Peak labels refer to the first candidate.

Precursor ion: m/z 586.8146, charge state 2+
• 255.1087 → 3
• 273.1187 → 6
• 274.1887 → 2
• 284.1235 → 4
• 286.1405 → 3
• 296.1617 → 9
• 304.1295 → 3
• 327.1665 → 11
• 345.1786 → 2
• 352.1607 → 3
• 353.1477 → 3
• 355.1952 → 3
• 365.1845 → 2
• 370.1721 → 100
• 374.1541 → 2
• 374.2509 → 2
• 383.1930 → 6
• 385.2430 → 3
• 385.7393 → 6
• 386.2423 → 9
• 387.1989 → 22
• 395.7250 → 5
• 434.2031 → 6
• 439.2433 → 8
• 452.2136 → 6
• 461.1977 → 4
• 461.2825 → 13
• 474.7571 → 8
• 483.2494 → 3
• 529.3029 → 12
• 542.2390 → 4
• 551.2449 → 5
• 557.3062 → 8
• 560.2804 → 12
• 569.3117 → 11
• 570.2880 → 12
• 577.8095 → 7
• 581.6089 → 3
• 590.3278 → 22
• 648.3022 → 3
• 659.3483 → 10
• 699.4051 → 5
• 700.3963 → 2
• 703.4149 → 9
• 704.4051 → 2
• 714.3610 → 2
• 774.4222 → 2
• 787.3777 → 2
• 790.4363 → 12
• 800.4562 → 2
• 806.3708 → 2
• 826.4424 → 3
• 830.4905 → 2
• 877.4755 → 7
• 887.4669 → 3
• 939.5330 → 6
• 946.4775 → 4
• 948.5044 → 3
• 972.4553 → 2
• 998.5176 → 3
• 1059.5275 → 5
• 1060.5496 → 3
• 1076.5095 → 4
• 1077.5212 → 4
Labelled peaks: 296.1617 b(3) | 355.1952 a(4) | 365.1845 b(4)-H2O | 374.2509 y(3) | 383.1930 b(4) | 395.7250 y(7)²⁺ | 439.2433 y(8)²⁺ | 452.2136 b(5)-H2O | 461.2825 y(4) | 474.7571 y(9)²⁺ | 577.8095 prec-H2O²⁺ | 590.3278 y(5) | 703.4149 y(6) | 790.4363 y(7) | 877.4755 y(8) | 948.5044 y(9) | 998.5176 b(10)
Possible peptides:
#1 [-17.0265]-QIASSIESAKR 0.99
Mass error: -4.3 ppm | Matched intensity: 28% | Species: Myxococcus xanthus | Measured neutral mass: 1171.615 Da | Order not shown by the fragments: Q1-I2, A9-K10

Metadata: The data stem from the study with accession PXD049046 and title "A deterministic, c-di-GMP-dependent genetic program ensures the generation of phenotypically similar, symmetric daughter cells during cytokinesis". Organism: Myxococcus xanthus. Sample conditions: material: cells; treatment: biotin 100 µM and cephalexin 35 µg/ml; time: 4 h; medium: 1% CTT liquid medium; extract: streptavidin enrichment of biotinylated proteins, on-bead tryptic digest. Cleaved with trypsin. MS/MS on Orbitrap Exploris 480, fragmentation by HCD.